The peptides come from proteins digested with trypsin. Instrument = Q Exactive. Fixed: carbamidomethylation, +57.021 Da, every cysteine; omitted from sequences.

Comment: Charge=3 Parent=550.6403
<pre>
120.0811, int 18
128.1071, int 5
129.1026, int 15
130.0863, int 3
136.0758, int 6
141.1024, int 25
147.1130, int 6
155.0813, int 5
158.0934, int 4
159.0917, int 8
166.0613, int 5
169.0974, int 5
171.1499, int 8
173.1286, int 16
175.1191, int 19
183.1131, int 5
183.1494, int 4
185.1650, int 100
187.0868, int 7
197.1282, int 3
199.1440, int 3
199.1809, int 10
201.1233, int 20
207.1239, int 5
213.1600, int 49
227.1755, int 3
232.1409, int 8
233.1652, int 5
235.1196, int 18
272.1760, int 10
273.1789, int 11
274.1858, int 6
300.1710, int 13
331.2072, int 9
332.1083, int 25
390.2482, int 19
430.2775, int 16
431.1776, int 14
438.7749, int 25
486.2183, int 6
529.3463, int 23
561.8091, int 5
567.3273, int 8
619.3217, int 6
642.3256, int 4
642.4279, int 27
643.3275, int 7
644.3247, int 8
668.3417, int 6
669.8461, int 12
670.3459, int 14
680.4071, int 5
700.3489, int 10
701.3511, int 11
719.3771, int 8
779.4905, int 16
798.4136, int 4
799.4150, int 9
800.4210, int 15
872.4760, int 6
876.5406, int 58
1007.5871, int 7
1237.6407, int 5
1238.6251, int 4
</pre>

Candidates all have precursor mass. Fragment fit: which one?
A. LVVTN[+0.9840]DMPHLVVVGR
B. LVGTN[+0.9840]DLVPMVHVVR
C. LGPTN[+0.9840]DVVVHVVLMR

A - LVVTN[+0.9840]DMPHLVVVGR.

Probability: 0.99
Identified fragments: 175.1191 (y1); 232.1409 (y2); 331.2072 (y3); 430.2775 (y4); 529.3463 (y5); 642.4279 (y6); 779.4905 (y7); 390.2482 (y7++); 876.5406 (y8); 438.7749 (y8++); 1007.5871 (y9); 561.8091 (y10++); 1237.6407 (y11); 619.3217 (y11++); 669.8461 (y12++); 719.3771 (y13++); 213.1600 (b2); 643.3275 (b6); 158.0934 (y1-NH3); 185.1650 (a2); 171.1499 (internal VV-CO); 173.1286 (internal VT-CO); 183.1131 (internal VT-H2O); 199.1440 (internal VV); 201.1233 (internal VT); 207.1239 (internal PH-CO); 235.1196 (internal PH); 332.1083 (internal TN[+0.9840]D); 431.1776 (internal VTN[+0.9840]D); 670.3459 (y12++ isotope)